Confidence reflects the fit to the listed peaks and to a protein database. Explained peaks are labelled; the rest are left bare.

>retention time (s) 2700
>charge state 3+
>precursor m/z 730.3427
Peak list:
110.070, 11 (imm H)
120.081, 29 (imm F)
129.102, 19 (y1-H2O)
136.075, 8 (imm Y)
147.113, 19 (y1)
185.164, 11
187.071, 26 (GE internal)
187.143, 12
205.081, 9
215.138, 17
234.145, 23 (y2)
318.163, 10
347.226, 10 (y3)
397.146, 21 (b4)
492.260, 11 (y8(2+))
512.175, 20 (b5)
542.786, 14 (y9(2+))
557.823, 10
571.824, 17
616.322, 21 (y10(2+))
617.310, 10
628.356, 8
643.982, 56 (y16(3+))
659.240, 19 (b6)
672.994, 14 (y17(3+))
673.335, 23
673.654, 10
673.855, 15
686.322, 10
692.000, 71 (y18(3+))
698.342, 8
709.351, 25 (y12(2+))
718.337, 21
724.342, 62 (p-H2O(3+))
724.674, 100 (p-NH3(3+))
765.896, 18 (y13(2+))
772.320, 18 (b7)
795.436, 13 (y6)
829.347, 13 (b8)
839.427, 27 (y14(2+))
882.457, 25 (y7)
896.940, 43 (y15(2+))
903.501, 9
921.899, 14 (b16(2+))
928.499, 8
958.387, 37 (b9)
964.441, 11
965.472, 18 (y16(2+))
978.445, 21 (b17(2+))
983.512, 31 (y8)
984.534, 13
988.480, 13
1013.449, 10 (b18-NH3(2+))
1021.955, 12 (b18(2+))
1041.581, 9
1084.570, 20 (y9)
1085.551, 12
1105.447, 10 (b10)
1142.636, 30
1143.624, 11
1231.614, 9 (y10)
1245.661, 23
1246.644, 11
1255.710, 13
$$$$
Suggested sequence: DGSHDFIGEFTTSYRELSK
Probability correct: 0.99
PTMs: none | Error: -0.5 ppm | Share of listed intensity explained: 72% | Bonds covered: 16 of 18 | Neutral mass: 2188.006 Da | Residues whose order the peaks leave open: Y14-E16

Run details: Sample conditions: run type: standard. Fragment ions were generated by HCD. These are synthetic peptides, not a digest.